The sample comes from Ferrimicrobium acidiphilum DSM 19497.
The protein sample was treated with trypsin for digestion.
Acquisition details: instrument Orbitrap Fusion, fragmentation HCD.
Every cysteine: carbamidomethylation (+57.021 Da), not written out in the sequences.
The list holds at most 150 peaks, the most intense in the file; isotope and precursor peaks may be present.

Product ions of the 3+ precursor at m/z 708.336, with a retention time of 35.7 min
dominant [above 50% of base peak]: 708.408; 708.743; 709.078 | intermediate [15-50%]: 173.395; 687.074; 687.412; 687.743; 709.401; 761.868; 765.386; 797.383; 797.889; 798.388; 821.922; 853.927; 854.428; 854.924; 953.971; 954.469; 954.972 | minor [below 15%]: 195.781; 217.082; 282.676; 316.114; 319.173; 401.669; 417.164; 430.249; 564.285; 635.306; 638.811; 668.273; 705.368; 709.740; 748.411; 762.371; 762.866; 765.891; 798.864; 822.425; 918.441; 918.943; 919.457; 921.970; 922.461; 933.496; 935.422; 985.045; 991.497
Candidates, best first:
- TDAELAM[+15.9949]VTEELDRVN[+0.9840]GSR | 0.80
- other | 0.20
Precursor neutral mass: 2121.986 Da
Peaks accounted for: 217.082 = b2, 316.114 = int DAE, 319.173 = y3, 417.164 = b4, 638.811 = y11++, 761.868 = y13++, 762.371 = y13++ isotope, 762.866 = y13++ 2nd isotope, 765.386 = y14-CH4SO++, 765.891 = y14-CH4SO++ isotope, 797.383 = y14++, 797.889 = y14++ isotope, 798.388 = y14++ 2nd isotope, 821.922 = y15-CH4SO++, 822.425 = y15-CH4SO++ isotope, 853.927 = y15++, 854.428 = y15++ isotope, 854.924 = y15++ 2nd isotope, 918.441 = y16++, 918.943 = y16++ isotope, 921.970 = y17-CH4SO++, 953.971 = y17++, 954.469 = y17++ isotope, 954.972 = y17++ 2nd isotope